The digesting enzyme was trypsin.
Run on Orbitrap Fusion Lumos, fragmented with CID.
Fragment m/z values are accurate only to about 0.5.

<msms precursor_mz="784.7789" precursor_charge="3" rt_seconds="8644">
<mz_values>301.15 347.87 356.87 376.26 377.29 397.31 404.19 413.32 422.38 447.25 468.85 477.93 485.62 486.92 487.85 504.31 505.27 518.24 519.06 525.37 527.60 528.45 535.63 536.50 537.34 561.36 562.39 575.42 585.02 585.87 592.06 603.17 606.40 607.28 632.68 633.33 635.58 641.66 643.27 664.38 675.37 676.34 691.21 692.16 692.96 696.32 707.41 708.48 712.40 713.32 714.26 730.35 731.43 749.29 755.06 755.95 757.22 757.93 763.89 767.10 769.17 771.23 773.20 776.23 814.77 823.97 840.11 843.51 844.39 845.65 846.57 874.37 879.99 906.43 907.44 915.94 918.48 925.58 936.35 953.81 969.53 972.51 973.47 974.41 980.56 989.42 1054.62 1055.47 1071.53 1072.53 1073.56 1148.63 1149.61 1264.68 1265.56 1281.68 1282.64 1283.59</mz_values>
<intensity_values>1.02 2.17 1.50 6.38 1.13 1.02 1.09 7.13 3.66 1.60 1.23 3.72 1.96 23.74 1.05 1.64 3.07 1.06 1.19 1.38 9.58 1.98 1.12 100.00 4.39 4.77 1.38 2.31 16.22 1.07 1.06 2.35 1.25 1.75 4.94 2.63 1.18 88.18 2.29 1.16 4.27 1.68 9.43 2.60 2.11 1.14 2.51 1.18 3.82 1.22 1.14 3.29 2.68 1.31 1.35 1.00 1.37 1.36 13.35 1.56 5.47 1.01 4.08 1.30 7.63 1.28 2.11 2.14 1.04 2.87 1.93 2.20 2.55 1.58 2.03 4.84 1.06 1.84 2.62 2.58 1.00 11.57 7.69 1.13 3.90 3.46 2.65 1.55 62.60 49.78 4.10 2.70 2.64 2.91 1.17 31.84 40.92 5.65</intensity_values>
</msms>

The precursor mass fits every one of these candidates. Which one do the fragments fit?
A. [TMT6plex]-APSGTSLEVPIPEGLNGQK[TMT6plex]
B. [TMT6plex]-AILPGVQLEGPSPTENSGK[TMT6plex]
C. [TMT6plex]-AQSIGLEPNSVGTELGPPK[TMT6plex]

[TMT6plex]-APSGTSLEVPIPEGLNGQK[TMT6plex] (A).

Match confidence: high
Fragment ions: y1 376.26 | y1 isotope 377.29 | b8(2+) 486.92 | b9(2+) 536.50 | y3 561.36 | y3 isotope 562.39 | b10(2+) 585.02 | y10(2+) or b11(2+) 641.66 | b5 643.27 | y4 675.37 | y4 isotope 676.34 | y11(2+) 691.21 | b6-H2O 712.40 | b6-H2O isotope 713.32 | b6 730.35 | b7 843.51 | b7 isotope 844.39 | b17-H2O(2+) 915.94 | b8 972.51 | b8 isotope 973.47 | y8 or b9 1071.53 | y10 or b11 1281.68